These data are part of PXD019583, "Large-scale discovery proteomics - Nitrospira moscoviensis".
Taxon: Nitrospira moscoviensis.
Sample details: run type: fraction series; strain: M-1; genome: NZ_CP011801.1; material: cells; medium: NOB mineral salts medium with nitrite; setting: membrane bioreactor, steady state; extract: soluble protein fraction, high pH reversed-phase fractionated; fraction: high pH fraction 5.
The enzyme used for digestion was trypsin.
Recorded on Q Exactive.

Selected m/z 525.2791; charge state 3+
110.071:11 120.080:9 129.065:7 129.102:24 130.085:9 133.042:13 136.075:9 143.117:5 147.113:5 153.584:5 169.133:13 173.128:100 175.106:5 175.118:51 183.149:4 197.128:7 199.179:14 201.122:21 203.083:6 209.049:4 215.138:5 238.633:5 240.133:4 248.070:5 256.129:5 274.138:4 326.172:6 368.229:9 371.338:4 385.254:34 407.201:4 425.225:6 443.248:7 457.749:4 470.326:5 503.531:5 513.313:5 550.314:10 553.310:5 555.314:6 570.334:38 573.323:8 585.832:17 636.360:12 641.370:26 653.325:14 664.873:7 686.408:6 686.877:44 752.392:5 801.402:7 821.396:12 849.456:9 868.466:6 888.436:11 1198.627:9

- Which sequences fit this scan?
  TKETLLSC[+57.0215]AGQPIR
Certainty: 0.99

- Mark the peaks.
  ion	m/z
y1	175.118
y3	385.254
y4	513.313
y5	570.334
y6	641.370
y7	801.402
y8	888.436
b5	573.323
b6	686.408
y3-NH3	368.229
y5-NH3	553.310
y11-NH3	1198.627
b5-H2O	555.314
immonium C(cam)	133.042

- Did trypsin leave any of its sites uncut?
  The number of missed sites is 1: after K2.